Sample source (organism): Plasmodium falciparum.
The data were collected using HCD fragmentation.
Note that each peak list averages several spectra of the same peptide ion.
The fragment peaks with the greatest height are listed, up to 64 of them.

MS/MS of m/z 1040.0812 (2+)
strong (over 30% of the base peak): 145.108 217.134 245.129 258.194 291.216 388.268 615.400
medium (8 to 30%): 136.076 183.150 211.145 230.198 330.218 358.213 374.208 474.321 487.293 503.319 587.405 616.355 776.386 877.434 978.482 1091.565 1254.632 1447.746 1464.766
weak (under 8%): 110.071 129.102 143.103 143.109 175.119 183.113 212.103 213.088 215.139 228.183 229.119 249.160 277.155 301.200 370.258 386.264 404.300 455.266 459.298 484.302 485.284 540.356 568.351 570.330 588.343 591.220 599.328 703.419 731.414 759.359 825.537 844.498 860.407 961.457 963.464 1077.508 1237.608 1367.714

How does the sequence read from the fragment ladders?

From precursor m/z 1040.0812 and charge 2+, the neutral mass comes to 2078.148 Da.

y ions in order from the C-terminus, measured from water plus a proton (19.018):
y1 291.216: +272.198 = K(+144.10)
y2 388.268: +97.052 = P
y4 616.355: +228.087 = maybe M + P, or N + N; order not shown
y? 776.386: +160.031 = maybe C + G; order not shown
y? 877.434: +101.048 = T
y? 978.482: +101.048 = T
y? 1091.565: +113.083 = L/I
y? 1254.632: +163.067 = Y
y? 1367.714: +113.082 = L/I
y? 1464.766: +97.052 = P
Subtract the last y ion from the whole peptide (MH+): 614.39 = a stretch of undetermined residues

b series, N-terminal residue first, counted from a proton (1.007):
b1 258.194: +257.187 = L/I with the terminal +144.10
b? 615.400: +357.206 = a stretch of undetermined residues
b? 825.537: +210.137 = maybe L/I + P; order not shown

Combined: (itraq4)-L<357.206>PLYLTT<160.031><228.087>PK(itraq4). These steps give only the mass of each gap. I and L are not distinguished.

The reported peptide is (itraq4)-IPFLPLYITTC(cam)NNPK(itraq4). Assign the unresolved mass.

PFL accounts for the 357.206 gap (calc. 357.205).
C(cam) accounts for the 160.031 gap (calc. 160.031).
NN accounts for the 228.087 gap (calc. 228.086).
The peptide's calculated mass is 2078.148 Da.

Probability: 99%
Annotation:
136.076	imm(Y)
145.108	intact tag
183.150	int(LP-CO)
211.145	int(LP)
212.103	int(NP)
215.139	int(IT)
217.134	int(PF-CO)
230.198	a1
245.129	int(PF)
249.160	int(LY-CO)
258.194	b1
277.155	int(LY)
291.216	y1
358.213	int(PFL)
370.258	y2-H2O
374.208	int(PLY)
388.268	y2
455.266	int(PFLP)
474.321	a3
484.302	b3-H2O
485.284	y3-NH3
487.293	int(LPLY)
568.351	int(PFLPL)
587.405	a4
588.343	int(PLYIT)
599.328	y4-NH3
615.400	b4
616.355	y4
731.414	int(PFLPLY)
759.359	y5-NH3
776.386	y5
825.537	b6
860.407	y6-NH3
877.434	y6
961.457	y7-NH3
978.482	y7
1091.565	y8
1237.608	y9-NH3
1254.632	y9
1367.714	y10
1447.746	y11-NH3
1464.766	y11